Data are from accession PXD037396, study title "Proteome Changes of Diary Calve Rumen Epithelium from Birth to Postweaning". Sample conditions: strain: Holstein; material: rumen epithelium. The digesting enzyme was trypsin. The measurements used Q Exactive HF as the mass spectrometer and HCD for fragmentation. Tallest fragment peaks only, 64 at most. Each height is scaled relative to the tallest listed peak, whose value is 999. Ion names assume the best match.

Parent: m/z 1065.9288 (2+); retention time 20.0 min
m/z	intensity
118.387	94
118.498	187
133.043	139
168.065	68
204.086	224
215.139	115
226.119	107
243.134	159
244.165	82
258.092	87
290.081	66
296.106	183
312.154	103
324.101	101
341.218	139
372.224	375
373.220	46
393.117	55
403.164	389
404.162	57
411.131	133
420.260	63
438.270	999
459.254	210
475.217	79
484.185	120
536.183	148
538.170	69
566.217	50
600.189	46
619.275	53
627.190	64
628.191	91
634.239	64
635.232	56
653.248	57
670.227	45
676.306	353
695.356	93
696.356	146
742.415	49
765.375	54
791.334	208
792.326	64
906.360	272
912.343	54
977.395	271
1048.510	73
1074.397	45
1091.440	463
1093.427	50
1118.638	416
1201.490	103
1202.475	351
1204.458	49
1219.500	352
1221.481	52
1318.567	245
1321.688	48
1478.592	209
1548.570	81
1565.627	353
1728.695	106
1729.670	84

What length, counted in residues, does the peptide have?
18 residues long.

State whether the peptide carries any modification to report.
Yep: carbamidomethylation on C3, carbamidomethylation on C6 and carbamidomethylation on C14.

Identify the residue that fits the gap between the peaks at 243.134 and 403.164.
The interval measures 160.030 and matches cysteine (C) with carbamidomethylation, residue mass 160.031.

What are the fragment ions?
mz,ion
372.224,y3 +PQK
459.254,y4 +S
676.306,y6 +GC(+57.02)
791.334,y7 +D
906.360,y8 +D
977.395,y9 +A
1091.440,y10 +N
1219.500,y11 +Q
1318.567,y12 +V
1478.592,y13 +C(+57.02)
1565.627,y14 +S
1728.695,y15 +Y
243.134,b2 +LE
403.164,b3 +C(+57.02)
1201.490,y11-18
1202.475,y11-17
215.139,a2
226.119,PQ internal
290.081,EC(+57.02) internal
296.106,C(+57.02)Y-28 internal
324.101,C(+57.02)Y internal
411.131,C(+57.02)YS internal
133.043,C(cam) immonium

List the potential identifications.
LEC(+57.02)YSC(+57.02)VQNADDGC(+57.02)SPQK
Assignment confidence: 99%

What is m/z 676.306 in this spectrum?
m/z 676.306, ion y6, the last 6 residues (GCSPQK), charge 1+.

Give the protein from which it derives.
Ly6/PLAUR domain-containing protein 3 (LYPD3, F1MHK5), residues 33 to 50.

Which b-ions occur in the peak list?
b2 and b3.

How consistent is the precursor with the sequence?
Theoretical m/z 1065.9299; mass error -1.0 ppm.